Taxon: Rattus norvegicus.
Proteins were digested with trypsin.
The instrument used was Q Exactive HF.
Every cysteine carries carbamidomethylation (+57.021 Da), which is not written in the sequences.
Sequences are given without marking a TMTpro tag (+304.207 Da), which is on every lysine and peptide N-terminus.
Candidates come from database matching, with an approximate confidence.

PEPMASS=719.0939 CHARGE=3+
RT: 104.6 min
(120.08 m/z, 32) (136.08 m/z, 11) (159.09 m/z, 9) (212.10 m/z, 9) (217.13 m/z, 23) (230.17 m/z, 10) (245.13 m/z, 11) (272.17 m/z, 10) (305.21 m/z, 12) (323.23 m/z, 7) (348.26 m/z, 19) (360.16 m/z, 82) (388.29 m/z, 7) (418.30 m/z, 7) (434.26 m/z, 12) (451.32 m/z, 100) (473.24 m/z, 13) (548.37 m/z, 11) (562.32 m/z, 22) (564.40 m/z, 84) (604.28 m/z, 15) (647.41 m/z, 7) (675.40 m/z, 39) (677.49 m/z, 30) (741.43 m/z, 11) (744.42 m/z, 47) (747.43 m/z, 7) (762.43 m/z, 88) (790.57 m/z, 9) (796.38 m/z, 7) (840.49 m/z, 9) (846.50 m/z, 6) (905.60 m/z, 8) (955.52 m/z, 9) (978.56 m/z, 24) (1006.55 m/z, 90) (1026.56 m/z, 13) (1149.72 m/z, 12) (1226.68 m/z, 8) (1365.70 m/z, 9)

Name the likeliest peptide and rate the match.
EQLSPFPFDLLLK (secure)

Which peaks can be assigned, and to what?
y1 (451.32); b6 (1006.55); b4 (762.43); y2 (564.40); internal PFD (360.16); b4-H2O (744.42); b3 (675.40); Imm-F (120.08); y3 (677.49); a6 (978.56); internal PF-CO (217.13); b2 (562.32); internal PFPFD (604.28); internal PFDL (473.24); b1 (434.26); intact tag (305.21); y7 (1149.72); internal PF (245.13); b9 (1365.70); y4 (790.57); y5 (905.60); a3 (647.41)

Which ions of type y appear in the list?
y1, y2, y3, y4, y5 and y7.